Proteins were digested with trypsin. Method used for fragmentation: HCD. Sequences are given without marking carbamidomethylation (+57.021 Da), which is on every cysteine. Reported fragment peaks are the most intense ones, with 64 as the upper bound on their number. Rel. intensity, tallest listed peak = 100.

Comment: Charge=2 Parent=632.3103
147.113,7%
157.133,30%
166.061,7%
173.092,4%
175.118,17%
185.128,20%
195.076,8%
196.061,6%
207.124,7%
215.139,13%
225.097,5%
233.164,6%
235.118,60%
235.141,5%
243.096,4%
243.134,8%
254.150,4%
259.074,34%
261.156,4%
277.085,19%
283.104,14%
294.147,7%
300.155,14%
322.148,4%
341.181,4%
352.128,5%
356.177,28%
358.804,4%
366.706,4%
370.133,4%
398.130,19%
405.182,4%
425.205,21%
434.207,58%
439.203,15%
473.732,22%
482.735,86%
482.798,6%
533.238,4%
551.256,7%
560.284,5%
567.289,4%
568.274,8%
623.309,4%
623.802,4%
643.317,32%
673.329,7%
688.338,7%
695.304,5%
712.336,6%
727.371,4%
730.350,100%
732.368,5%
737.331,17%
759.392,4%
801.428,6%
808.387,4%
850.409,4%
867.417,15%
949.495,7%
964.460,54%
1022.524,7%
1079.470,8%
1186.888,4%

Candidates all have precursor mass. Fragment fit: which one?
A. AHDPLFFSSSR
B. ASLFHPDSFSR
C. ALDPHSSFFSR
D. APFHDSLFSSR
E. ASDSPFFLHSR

Select C (ALDPHSSFFSR).

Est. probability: 99%
Fragment assignments: a2 157.133, y1 175.118, b2 185.128, internal-PH-CO 207.124, internal-HS 225.097, internal-PH 235.118, b3 300.155, internal-PHS 322.148, y7-H2O++ 425.205, y7++ 434.207, y8-H2O++ 473.732, y8++ 482.735, y5 643.317, y6-H2O 712.336, y6 730.350, y8 964.460